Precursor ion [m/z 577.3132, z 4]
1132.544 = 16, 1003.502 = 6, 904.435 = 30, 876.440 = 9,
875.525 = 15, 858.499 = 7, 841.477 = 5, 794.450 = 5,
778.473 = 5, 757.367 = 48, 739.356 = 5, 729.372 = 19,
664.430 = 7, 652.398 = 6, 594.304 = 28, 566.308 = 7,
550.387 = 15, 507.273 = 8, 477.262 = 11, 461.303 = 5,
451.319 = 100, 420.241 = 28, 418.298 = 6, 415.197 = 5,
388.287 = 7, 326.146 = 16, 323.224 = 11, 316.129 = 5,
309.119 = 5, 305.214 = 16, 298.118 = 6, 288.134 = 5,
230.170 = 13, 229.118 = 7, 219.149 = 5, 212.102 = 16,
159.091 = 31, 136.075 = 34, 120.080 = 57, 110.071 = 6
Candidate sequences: {"[TMTpro]-N[Deamidated]SSYFVEWIPNNVK[TMTpro]": "99%"}
PTMs: a TMTpro tag on the N-terminus, deamidation on N1 and a TMTpro tag on K14
Formula: C95[13C]14H162N20[15N]4O30
Monoisotopic mass: 2305.2240 Da
Precursor mass error: -0.1 ppm
Intensity explained: 87%
Cleavages seen: 12 of 13
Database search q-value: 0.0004
Ion assignments: immonium F = 120.080 | immonium Y = 136.075 | immonium W = 159.091 | int. PN = 212.102 | int. VE = 229.118 | int. EW-CO = 288.134 | int. EW-H2O = 298.118 | intact tag = 305.214 | int. EW = 316.129 | int. PNN = 326.146 | int. VEW = 415.197 | b1 = 420.241 | y1 = 451.319 | b2 = 507.273 | y2 = 550.387 | a3 = 566.308 | b3 = 594.304 | y3 = 664.430 | a4 = 729.372 | b4-H2O = 739.356 | b4 = 757.367 | y4 = 778.473 | y5-NH3 = 858.499 | y5 = 875.525 | a5 = 876.440 | b5 = 904.435 | b6 = 1003.502 | b7 = 1132.544

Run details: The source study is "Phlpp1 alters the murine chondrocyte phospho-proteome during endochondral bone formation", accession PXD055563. Organism of origin: Mus musculus. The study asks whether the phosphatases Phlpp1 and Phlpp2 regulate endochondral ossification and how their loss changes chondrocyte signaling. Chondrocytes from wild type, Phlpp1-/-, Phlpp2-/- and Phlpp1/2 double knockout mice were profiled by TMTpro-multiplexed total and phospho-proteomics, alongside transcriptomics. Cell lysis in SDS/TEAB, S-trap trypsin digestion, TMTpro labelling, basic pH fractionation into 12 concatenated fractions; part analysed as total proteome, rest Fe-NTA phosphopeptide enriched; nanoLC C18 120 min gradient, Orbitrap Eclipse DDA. Sample details: material: chondrocytes; extract: total protein (unenriched); fraction: 10. The peptides result from digestion with trypsin.